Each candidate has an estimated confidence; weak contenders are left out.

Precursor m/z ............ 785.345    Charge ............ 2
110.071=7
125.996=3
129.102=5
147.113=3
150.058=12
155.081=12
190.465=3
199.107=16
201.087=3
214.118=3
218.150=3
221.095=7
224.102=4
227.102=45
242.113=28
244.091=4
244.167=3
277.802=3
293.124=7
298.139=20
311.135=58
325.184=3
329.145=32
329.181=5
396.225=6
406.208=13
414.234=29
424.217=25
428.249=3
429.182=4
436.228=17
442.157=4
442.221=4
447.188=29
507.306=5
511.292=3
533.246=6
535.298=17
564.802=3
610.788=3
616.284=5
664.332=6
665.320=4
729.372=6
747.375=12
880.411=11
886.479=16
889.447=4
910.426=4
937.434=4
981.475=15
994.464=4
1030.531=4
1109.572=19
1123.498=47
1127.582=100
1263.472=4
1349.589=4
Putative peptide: AQVHVSEEGGEPEAM [99%]
Chemical formula: C64H100N18O26S | Calculated monoisotopic mass: 1568.6777 Da | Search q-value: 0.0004 | From protein: Gelsolin (Gsn, P13020) | Species: Mus musculus | Specificity: one end was not made by the enzyme
What each peak is:
y1: 150.058
y2: 221.095
y4: 447.188
b4: 436.228
b5: 535.298
b8: 880.411
b9: 937.434
b10: 994.464
b11: 1123.498
b12(2+): 610.788
b13: 1349.589
y4-18: 429.182
a5: 507.306
int EGG: 244.091
int PEA: 298.139
imm H: 110.071

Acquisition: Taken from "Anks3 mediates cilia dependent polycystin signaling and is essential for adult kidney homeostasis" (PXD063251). The sample was sourced from Mus musculus. Protein cleavage by trypsin. Analysis was carried out on Q Exactive Plus.